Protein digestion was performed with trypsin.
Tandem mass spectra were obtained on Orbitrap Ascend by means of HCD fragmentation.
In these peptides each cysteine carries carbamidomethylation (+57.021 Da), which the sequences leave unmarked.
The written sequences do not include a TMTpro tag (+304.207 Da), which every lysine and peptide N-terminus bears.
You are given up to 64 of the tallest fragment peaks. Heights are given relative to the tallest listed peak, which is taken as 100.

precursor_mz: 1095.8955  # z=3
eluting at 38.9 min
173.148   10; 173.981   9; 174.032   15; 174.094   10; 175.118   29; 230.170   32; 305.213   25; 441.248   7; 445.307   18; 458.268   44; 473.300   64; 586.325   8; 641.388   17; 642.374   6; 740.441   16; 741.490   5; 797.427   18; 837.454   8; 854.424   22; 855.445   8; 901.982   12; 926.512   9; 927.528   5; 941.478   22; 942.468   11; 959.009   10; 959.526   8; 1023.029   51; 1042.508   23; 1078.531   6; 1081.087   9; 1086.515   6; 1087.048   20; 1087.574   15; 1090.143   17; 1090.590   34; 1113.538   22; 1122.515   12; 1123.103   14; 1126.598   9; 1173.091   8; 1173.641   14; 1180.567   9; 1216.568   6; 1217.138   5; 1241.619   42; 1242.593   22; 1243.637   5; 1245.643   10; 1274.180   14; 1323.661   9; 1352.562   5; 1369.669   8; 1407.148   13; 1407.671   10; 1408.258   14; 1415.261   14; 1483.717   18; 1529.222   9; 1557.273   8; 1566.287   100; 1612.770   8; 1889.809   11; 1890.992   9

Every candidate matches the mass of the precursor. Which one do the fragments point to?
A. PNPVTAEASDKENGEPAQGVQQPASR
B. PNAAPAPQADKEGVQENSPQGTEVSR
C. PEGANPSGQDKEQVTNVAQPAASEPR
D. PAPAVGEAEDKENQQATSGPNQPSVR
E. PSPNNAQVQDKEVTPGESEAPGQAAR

Choice D, PAPAVGEAEDKENQQATSGPNQPSVR. Compare the matched b and y ions: 2 for A, 1 for B, 2 for C, 17 for D and 4 for E.

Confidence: 99%
What each peak is: 175.118: y1 | 305.213: tag ion | 441.248: y4-NH3 | 445.307: a2 | 458.268: y4 | 473.300: b2 | 586.325: y5 | 641.388: b4 | 797.427: y7 | 837.454: b11 2+ | 854.424: y8 | 901.982: b12 2+ | 926.512: b7 | 941.478: y9 | 959.009: b13 2+ | 1023.029: b14 2+ | 1042.508: y10 | 1078.531: b15-NH3 2+ | 1087.048: b15 2+ | 1113.538: y11 | 1126.598: b9 | 1173.091: b17 2+ | 1180.567: y19 2+ | 1241.619: b10 | 1369.669: y13 | 1483.717: y14 | 1612.770: y15